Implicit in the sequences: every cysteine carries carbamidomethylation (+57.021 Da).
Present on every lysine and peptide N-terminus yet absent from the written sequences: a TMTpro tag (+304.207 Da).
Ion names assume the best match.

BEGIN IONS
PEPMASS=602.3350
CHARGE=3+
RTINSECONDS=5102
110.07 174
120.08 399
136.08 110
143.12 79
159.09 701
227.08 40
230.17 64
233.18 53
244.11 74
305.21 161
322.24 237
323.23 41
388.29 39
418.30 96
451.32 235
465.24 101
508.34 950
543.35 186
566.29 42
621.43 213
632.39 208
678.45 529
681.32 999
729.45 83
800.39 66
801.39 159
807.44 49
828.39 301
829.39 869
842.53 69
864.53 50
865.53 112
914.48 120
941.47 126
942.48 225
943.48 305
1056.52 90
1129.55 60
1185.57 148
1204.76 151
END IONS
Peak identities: 451.32 y_1+ | 508.34 y_2+ | 621.43 y_3+ | 678.45 y_4+ | 864.53 y_5+ | 465.24 b_1+ | 566.29 b_2+ | 681.32 b_3+ | 828.39 b_4+ | 941.47 b_5+ | 800.39 a_4+ | 244.11 internal WG | 120.08 imm. F | 159.09 imm. W | 305.21 tag ion
Sequence: CTDFIWGIGK (almost certain)
Modifications: only the fixed ones
Chemical formula: C71[13C]14H131N15[15N]4O21S
Precursor mass error: -0.4 ppm
Share of listed intensity explained: 57%
Bond coverage: 9 of 9
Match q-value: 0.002
Protein: Protein kinase C gamma type (Prkcg, P63319)
Location: 52-61
Order not fixed by the main ion series: none

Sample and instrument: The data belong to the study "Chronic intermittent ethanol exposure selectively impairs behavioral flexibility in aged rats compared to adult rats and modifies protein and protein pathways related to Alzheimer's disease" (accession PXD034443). Biological source: Rattus norvegicus. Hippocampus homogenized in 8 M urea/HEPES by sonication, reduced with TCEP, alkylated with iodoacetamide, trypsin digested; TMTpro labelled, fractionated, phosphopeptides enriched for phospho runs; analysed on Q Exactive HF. Recorded for this sample: material: hippocampus; time: aged (70 weeks old at start); tmt mix: ethanol gavage and water gavage rats; fraction: 14. Digest: trypsin. MS/MS acquired on Q Exactive HF.